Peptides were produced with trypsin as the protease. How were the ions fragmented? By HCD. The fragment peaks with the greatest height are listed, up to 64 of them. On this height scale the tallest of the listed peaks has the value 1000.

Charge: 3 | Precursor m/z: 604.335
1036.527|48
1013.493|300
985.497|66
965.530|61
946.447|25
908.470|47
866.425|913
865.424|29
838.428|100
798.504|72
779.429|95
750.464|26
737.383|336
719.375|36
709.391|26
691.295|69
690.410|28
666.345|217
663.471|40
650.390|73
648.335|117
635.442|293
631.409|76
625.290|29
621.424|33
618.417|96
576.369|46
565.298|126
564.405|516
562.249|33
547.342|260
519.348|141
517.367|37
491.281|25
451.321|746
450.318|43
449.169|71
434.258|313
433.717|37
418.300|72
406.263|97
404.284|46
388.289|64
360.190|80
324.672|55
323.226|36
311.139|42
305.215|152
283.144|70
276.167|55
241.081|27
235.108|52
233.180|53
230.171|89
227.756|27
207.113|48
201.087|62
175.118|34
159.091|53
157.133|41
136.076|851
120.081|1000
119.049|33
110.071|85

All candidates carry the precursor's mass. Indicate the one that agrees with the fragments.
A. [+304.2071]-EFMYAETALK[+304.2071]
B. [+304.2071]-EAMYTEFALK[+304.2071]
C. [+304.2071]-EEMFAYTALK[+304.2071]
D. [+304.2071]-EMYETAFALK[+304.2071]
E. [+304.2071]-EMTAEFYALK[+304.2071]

Option: E; peptide: [+304.2071]-EMTAEFYALK[+304.2071].

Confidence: high
Peaks accounted for:
ion	m/z
F immonium	120.081
b(5)	866.425
Y immonium	136.076
y(1)	451.321
y(2)	564.405
b(4)	737.383
b(1)	434.258
b(6)	1013.493
y(3)	635.442
b(3)	666.345
whole tag	305.215
b(2)	565.298
b(3)-H2O	648.335
a(5)	838.428
a(1)	406.263
y(3)-NH3	618.417
y(4)	798.504
internal FY-CO	283.144
a(6)	985.497
internal AE	201.087
internal YA	235.108
internal YA-CO	207.113
internal FY	311.139
b(4)-H2O	719.375
a(4)	709.391